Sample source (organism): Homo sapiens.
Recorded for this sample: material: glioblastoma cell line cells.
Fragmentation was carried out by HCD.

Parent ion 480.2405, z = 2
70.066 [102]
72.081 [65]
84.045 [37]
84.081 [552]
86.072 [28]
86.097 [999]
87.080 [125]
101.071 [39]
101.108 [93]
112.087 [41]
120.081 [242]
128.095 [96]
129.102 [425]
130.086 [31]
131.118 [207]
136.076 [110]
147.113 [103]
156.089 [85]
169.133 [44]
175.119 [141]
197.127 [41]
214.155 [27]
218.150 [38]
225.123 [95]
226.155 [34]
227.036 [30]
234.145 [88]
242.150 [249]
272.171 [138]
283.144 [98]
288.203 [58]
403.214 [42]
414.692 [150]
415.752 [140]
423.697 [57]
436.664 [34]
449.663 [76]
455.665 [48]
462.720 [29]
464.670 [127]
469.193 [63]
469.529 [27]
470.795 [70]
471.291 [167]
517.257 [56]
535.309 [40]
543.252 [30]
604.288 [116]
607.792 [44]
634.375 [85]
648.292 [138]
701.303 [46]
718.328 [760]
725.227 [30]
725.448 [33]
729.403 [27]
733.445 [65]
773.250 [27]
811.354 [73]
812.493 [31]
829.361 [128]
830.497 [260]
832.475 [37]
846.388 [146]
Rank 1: IQNSNMPR (prob. 0.99)
Modifications: none | Molecular formula: C38H66N14O13S | Theoretical neutral mass: 958.4654 Da | Error: +1.0 ppm | Matched intensity: 44% | Protein match: Guanylate-binding protein 4 (GBP4, Q96PP9) | Protein's organism: Homo sapiens | Observed mass: 958.466 Da | Order not shown by the fragments: none
Interpreted peaks: 175.119 = y1, 272.171 = y2, 403.214 = y3, 517.257 = y4, 604.288 = y5, 718.328 = y6, 846.388 = y7, 423.697 = y7++, 242.150 = b2, 701.303 = y6-NH3, 829.361 = y7-NH3, 414.692 = y7-H2O++, 225.123 = b2-NH3, 214.155 = a2, 70.066 = immonium P, 84.045 = immonium Q-NH3, 86.097 = immonium L/I, 101.071 = immonium Q, 112.087 = immonium R-NH3